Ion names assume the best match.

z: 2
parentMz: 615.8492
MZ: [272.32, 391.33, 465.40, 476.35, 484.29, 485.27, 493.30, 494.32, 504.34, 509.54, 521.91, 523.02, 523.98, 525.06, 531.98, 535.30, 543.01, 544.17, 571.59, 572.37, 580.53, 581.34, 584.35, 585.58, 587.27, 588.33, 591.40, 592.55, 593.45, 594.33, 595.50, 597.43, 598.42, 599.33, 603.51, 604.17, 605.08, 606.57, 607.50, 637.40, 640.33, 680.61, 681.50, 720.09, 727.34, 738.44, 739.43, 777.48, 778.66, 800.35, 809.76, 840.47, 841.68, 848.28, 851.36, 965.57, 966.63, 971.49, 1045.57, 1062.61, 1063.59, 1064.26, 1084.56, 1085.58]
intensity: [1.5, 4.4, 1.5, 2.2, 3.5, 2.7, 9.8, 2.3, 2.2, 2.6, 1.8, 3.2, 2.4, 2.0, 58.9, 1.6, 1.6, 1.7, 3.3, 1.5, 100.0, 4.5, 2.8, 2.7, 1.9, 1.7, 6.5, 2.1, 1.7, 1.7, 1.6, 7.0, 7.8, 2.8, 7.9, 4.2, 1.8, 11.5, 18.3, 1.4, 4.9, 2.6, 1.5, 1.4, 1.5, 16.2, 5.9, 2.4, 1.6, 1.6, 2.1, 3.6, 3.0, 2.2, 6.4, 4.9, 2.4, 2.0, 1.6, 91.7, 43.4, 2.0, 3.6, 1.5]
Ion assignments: y3 = 391.33, b5-NH3 = 476.35, b5 = 493.30, b5 13C = 494.32, y4 = 504.34, y9^2 = 531.98, y10^2 = 580.53, y5 = 591.40, y5 13C = 592.55, prec-H2O^2 = 606.57, b6 = 640.33, b7 = 727.34, y6 = 738.44, y6 13C = 739.43, b8 = 840.47, y8 = 965.57, y8 13C = 966.63, b9 = 971.49, y9 = 1062.61, y9 13C = 1063.59, b10 = 1084.56, b10 13C = 1085.58
Proposed peptide: APPNLFSIMLK
How sure: confident, 99%
PTMs: none; Elemental formula: C58H95N13O14S; Monoisotopic mass: 1229.6842 Da; Mass error: -0.3 ppm; Backbone bonds with an ion: 9 of 10; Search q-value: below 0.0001; Residues whose order the peaks leave open: N4-L5

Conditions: The sample was taken from Magallana gigas. Sample conditions: material: gill mitochondria; extract: phosphoprotein-enriched mitochondrial proteins. The protein sample was treated with trypsin for digestion. Fragment masses are of low resolution, good to about 0.5 m/z.